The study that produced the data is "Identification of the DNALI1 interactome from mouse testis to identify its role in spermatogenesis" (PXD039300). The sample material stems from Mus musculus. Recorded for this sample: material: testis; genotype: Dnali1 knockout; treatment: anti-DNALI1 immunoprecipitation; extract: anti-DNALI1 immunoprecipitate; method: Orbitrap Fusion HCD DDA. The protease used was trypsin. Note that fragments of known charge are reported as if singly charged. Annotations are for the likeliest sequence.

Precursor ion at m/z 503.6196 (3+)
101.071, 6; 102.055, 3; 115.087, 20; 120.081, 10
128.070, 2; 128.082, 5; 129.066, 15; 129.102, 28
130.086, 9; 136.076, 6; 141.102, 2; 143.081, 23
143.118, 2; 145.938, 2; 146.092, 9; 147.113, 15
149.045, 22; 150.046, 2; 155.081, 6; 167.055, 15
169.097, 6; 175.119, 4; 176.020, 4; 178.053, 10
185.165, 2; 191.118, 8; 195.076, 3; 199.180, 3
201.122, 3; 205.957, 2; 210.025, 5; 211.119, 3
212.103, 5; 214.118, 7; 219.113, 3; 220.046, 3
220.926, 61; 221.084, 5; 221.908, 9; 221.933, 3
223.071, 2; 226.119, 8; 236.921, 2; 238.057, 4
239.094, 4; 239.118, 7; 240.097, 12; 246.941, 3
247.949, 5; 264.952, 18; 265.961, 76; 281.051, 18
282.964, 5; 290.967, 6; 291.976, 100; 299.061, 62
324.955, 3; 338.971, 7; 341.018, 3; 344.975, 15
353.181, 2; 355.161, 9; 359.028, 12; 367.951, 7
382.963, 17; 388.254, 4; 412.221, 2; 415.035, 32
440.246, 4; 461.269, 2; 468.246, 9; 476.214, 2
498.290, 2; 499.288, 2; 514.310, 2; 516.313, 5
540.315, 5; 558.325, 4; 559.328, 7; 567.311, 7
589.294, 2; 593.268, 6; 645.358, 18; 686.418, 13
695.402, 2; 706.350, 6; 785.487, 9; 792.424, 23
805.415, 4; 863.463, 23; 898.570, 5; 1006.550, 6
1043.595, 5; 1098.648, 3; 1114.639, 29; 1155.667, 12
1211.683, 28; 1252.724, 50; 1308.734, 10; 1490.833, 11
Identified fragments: 147.113 is y1 +K, 461.269 is y5, 558.325 is y6 +P, 686.418 is y7 +K, 785.487 is y8 +V, 898.570 is y9 +L, 514.310 is y10++ +E, 1098.648 is y11 +A, 1155.667 is y12 +G, 1252.724 is y13 +P, 129.102 is y1-H2O, 130.086 is y1-NH3, 540.315 is y6-H2O, 240.097 is b2-NH3, 593.268 is b6-H2O, 706.350 is b7-H2O, 805.415 is b8-H2O, 101.071 is a1, 102.055 is Imm-E
Hits:
1) QQPGAELVKPGASVK: 99%
Formula: C66H113N19O21
Precursor error: +0.7 ppm
Explained intensity: 17%
Bonds covered: 10 of 14
Precursor neutral mass: 1507.837 Da
Specificity: one end was not made by the enzyme